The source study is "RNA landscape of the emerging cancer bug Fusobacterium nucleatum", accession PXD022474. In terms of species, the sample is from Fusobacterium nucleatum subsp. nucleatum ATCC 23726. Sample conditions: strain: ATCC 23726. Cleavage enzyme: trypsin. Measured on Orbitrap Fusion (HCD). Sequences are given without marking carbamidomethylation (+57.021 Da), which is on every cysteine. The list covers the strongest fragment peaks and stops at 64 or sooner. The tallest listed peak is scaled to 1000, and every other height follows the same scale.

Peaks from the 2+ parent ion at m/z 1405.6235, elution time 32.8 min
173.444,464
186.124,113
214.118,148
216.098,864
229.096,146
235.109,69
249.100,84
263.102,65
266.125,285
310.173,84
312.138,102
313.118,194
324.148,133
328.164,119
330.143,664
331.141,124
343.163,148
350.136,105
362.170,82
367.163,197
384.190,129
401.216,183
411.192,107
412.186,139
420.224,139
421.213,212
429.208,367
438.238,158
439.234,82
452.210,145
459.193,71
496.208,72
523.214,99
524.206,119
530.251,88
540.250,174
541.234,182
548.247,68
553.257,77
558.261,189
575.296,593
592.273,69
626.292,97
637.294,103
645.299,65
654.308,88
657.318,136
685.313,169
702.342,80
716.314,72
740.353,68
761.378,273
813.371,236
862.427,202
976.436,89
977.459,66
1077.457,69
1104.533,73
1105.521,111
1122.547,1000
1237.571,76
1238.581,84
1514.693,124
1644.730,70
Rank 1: TNNVELSFDFEGGYDPYTWHQYK
Confidence in the match: high
Modified residues: none
Molecular formula: C130H172N30O41
Error: +1.0 ppm
Matched intensity: 75%
Cleavages seen: 12 of 22
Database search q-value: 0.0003
Precursor neutral mass: 2809.232 Da
Peak labels:
y2	310.173
y3	438.238
y4	575.296
y5	761.378
y6	862.427
y8	1122.547
y9	1237.571
y12	1514.693
b2	216.098
b3	330.143
b4	429.208
b5	558.261
y3-18	420.224
y3-17	421.213
y8-18	1104.533
y8-17	1105.521
y13-18^2+	813.371
b3-18	312.138
b3-17	313.118
b4-17	412.186
b5-18	540.250
b5-17	541.234
b6-17	654.308
b7-18	740.353
a4	401.216
internal NV-28	186.124
internal NV	214.118
internal NN	229.096
internal SF	235.109
internal FD	263.102
internal HQ	266.125
internal WH	324.148
internal NNV	328.164
internal NVE	343.163
internal SFD	350.136
internal WHQ	452.210
internal TWHQ	553.257
internal PYTWH	685.313
y9 iso1	1238.581